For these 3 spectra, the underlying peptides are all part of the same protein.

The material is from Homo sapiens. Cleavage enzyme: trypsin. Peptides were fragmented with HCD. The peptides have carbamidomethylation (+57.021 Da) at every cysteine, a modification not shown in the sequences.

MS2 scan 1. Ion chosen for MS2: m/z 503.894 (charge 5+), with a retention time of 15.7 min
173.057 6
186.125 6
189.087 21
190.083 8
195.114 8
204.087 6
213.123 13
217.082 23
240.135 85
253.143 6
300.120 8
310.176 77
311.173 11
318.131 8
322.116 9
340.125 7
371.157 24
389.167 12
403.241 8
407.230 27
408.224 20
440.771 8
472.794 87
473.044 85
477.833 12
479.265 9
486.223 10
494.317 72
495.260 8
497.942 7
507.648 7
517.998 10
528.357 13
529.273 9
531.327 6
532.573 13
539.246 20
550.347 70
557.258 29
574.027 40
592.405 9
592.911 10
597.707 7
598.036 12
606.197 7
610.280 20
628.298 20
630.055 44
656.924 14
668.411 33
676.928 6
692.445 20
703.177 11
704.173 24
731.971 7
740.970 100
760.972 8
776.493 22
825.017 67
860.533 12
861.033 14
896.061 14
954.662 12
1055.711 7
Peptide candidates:
1) SETAPAAPAAPAPAEKTPVKKKARK | secure
Interpreted peaks:
189.087,a(2)
217.082,b(2)
240.135,int(APA)
300.120,b(3)-H2O
311.173,int(APAA)
318.131,b(3)
371.157,b(4)-H2O
389.167,b(4)
408.224,int(PAAPA)
477.833,y(8)(2+)
479.265,int(PAAPAA)
486.223,b(5)
494.317,y(13)(3+)
517.998,y(14)(3+)
528.357,y(9)(2+)
539.246,b(6)-H2O
550.347,y(15)(3+)
557.258,b(6)
574.027,y(16)(3+)
592.405,y(10)(2+)
592.911,y(10)(2+) M+1
597.707,y(17)(3+)
598.036,y(17)(3+) M+1
610.280,b(7)-H2O
628.298,b(7)
630.055,y(18)(3+)
656.924,y(11)(2+)
692.445,y(12)(2+)
731.971,y(13)-H2O(2+)
740.970,y(13)(2+)
776.493,y(14)(2+)
825.017,y(15)(2+)
860.533,y(16)(2+)
861.033,y(16)(2+) M+1
896.061,y(17)(2+)
954.662,y(8)
1055.711,y(9)

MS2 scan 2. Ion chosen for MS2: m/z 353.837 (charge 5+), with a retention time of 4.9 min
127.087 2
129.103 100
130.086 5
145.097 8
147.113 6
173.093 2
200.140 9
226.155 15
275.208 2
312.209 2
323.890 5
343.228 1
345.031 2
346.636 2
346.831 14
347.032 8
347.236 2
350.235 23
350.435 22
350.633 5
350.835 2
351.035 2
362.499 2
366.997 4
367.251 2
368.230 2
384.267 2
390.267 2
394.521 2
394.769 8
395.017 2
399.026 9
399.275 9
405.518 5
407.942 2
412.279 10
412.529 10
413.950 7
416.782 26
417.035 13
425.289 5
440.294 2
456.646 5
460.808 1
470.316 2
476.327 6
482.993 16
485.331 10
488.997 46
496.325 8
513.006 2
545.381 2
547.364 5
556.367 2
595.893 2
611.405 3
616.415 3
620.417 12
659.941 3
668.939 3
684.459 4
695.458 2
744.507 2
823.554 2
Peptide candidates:
1) TAKPKAAKPKKAAAKKK | secure
Interpreted peaks:
129.103,y(1)-H2O
130.086,y(1)-NH3
145.097,a(2)
147.113,y(1)
173.093,b(2)
275.208,y(2)
323.890,y(9)(3+)
350.235,precursor-H2O(5+)
350.435,precursor-NH3(5+)
350.633,precursor-NH3(5+) M+1
350.835,precursor-NH3(5+) M+2
351.035,precursor-NH3(5+) M+3
368.230,int(PKAA)
390.267,y(11)(3+)
413.950,y(12)(3+)
425.289,int(AKPK)
456.646,y(13)(3+)
485.331,y(9)(2+)
488.997,y(14)(3+)
496.325,int(PKAAK)
545.381,y(5)
616.415,y(6)
620.417,y(12)(2+)
684.459,y(13)(2+)
744.507,y(7)

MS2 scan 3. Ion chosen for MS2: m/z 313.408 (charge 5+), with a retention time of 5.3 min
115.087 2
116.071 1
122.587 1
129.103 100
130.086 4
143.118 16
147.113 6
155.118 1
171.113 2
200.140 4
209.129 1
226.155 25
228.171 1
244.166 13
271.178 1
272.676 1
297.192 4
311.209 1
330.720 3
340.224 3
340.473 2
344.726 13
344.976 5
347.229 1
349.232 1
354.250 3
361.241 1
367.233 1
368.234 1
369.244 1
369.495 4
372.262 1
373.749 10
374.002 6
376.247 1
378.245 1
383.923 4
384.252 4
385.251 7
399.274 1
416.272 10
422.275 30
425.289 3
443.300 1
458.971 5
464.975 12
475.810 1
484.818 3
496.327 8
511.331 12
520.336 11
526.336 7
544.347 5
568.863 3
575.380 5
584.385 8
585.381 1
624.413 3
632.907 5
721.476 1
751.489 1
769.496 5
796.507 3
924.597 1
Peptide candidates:
1) AVKPKAAKPKTAKPK | secure
Interpreted peaks:
122.587,y(2)(2+)
129.103,y(1)-H2O
130.086,y(1)-NH3
143.118,a(2)
147.113,y(1)
171.113,b(2)
226.155,y(2)-H2O
244.166,y(2)
271.178,int(KAA)
272.676,y(5)(2+)
297.192,int(PKA)
347.229,y(10)(3+)
354.250,y(3)-H2O
372.262,y(3)
376.247,y(7)-H2O(2+)
378.245,b(4)-H2O
385.251,y(7)(2+)
399.274,int(KAAK)
422.275,y(12)(3+)
425.289,y(4)-H2O
443.300,y(4)
464.975,y(13)(3+)
475.810,y(9)-H2O(2+)
484.818,y(9)(2+)
496.327,int(PKAAK)
511.331,y(10)-H2O(2+)
520.336,y(10)(2+)
526.336,y(5)-H2O
544.347,y(5)
575.380,y(11)-H2O(2+)
584.385,y(11)(2+)
632.907,y(12)(2+)
751.489,y(7)-H2O
769.496,y(7)

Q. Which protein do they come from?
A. Histone H1.4 (H1-4, P10412).

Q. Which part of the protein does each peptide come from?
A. SETAPAAPAAPAPAEKTPVKKKARK (2-26), AVKPKAAKPKTAKPK (193-207), TAKPKAAKPKKAAAKKK (203-219).

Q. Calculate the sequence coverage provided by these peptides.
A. Residues covered: 52; residues in the protein: 219; coverage: 24%.